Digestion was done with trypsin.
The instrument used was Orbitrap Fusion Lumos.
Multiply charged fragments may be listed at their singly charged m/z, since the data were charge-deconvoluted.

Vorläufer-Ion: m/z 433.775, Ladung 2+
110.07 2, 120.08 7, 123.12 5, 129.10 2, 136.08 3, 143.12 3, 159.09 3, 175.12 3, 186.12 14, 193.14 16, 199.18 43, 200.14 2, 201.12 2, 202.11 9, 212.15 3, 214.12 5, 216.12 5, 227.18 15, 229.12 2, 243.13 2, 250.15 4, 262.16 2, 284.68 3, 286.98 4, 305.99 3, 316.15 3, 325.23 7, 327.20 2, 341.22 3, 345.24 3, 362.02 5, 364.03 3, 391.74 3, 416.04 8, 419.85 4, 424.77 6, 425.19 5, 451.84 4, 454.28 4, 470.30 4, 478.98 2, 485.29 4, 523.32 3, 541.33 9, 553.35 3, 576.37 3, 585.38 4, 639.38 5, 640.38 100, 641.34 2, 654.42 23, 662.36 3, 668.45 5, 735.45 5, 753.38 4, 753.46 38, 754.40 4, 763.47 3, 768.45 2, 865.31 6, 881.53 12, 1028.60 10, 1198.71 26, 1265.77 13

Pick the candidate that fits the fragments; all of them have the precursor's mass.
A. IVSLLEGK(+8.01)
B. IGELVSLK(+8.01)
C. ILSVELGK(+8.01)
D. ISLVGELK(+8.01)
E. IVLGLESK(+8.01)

Result: C, ILSVELGK(+8.01).

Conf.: near certain, 99%
Fragment ions:
- 212.15: y2
- 325.23: y3
- 454.28: y4
- 553.35: y5
- 640.38: y6
- 753.46: y7
- 227.18: b2
- 735.45: y7-18
- 199.18: a2
- 424.77: precursor-18^2+
- 201.12: internal-LS
- 229.12: internal-VE
- 243.13: internal-EL
- 316.15: internal-SVE